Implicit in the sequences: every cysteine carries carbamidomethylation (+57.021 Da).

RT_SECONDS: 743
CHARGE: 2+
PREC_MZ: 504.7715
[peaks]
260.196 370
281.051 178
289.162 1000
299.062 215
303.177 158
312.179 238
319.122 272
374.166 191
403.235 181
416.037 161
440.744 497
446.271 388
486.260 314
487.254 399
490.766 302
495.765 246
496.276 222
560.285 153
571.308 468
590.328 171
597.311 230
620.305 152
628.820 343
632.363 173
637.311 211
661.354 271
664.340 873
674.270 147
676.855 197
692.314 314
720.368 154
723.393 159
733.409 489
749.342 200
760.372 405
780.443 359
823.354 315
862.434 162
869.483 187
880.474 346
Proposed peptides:
  GAFTKDELK 99%
Modified residues: none | Precursor error: -0.3 ppm | Intensity explained: 25% | Backbone bonds with an ion: 6 of 8 | Observed mass: 1007.528 Da | Order not shown by the fragments: G1-A2, K5-D6
Peaks accounted for: y_2+ (260.196), y_7++ (440.744), y_4-H2O+ (486.260), precursor-H2O++ (495.765), b_6+ (620.305), y_5+ (632.363), y_6+ (733.409), b_7+ (749.342), b_8+ (862.434), y_7+ (880.474)

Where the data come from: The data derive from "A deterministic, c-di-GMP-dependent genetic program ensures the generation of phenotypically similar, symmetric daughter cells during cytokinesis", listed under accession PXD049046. The sample derives from Myxococcus xanthus. Conditions of this sample: material: cells; treatment: biotin 100 µM and cephalexin 35 µg/ml; time: 4 h; medium: 1% CTT liquid medium; extract: streptavidin enrichment of biotinylated proteins, on-bead tryptic digest. Protease used: trypsin. The instrument in this experiment was Orbitrap Exploris 480; ions were fragmented by HCD.